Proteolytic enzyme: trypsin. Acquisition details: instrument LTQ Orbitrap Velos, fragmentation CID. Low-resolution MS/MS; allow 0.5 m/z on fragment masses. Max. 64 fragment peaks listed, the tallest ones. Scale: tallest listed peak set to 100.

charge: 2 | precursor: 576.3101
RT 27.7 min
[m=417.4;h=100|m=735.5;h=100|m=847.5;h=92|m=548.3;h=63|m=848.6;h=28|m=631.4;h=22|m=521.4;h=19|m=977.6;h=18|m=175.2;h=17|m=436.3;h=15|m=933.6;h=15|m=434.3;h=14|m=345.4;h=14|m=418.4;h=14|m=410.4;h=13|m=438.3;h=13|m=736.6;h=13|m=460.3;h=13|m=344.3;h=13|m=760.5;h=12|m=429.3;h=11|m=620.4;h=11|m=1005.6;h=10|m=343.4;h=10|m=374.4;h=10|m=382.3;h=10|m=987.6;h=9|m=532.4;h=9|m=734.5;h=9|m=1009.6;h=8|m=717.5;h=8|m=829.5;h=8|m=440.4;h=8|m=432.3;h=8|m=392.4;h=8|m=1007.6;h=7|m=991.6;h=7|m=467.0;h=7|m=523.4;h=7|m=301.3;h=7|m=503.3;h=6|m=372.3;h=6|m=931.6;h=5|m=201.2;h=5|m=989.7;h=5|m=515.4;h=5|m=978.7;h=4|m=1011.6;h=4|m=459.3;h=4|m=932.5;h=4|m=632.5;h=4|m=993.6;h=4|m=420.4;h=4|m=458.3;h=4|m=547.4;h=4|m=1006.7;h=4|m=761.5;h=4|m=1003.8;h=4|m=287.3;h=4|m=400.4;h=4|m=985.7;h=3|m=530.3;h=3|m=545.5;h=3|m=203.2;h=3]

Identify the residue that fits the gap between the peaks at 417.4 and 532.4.
The gap comes to 115.0. The residue that fits is aspartate (D), residue mass 115.0.

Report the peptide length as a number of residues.
It has 7 residues.

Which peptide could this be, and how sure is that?
[iTRAQ8plex]-SEVDLER - 90%

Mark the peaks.
175.2 (y1); 287.3 (y2-NH3); 392.4 (b1); 400.4 (y3-NH3); 417.4 (y3); 418.4 (y3 13C); 503.3 (b2-H2O); 515.4 (y4-NH3); 521.4 (b2); 532.4 (y4); 620.4 (b3); 631.4 (y5); 632.5 (y5 13C); 717.5 (b4-H2O); 735.5 (b4); 736.6 (b4 13C); 760.5 (y6); 761.5 (y6 13C); 848.6 (b5); 977.6 (b6); 978.7 (b6 13C)

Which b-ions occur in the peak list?
b1, b2, b3, b4, b5 and b6.

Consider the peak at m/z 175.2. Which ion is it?
The signal at m/z 175.2 corresponds to y1, namely the last residue (R), charge 1+.

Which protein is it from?
GMP reductase 1 (Gmpr, Q9Z244, Rattus norvegicus), residues 28 to 34.